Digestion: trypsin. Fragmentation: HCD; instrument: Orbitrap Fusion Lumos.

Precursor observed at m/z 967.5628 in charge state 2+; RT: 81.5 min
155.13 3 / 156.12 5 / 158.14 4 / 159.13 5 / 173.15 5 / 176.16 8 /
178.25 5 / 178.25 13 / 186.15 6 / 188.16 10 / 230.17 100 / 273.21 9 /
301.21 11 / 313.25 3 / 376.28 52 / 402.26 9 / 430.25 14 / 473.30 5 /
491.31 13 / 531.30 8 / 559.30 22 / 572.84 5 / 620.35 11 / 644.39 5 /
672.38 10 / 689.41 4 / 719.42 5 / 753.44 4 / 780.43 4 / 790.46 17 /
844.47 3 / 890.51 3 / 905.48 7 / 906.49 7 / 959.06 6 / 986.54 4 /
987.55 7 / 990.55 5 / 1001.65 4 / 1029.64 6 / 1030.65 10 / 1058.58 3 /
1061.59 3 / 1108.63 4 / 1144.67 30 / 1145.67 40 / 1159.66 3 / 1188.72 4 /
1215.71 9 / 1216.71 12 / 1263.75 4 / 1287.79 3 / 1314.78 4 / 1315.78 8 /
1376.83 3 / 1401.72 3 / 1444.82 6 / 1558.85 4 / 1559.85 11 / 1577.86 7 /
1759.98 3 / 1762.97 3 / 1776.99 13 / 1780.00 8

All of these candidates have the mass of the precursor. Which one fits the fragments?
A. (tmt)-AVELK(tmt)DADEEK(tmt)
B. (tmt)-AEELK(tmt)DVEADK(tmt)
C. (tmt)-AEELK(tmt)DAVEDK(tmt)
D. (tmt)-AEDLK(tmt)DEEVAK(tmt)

The peptide is (tmt)-AEELK(tmt)DAVEDK(tmt) (C). Count of matched b and y ions: 3 for A, 12 for B, 16 for C and 4 for D.

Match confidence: 0.99
Ions assigned:
230.17	intact tag
273.21	a1
301.21	b1
376.28	y1
402.26	a2
430.25	b2
473.30	y2-H2O
491.31	y2
531.30	a3
559.30	b3
572.84	b6 2+
620.35	y3
644.39	a4
672.38	b4
719.42	y4
790.46	y5
905.48	y6
906.49	y6 iso1
959.06	prec-NH3 2+
1001.65	a5
1029.64	b5
1144.67	b6
1145.67	b6 iso1
1215.71	b7
1216.71	b7 iso1
1314.78	b8
1558.85	b10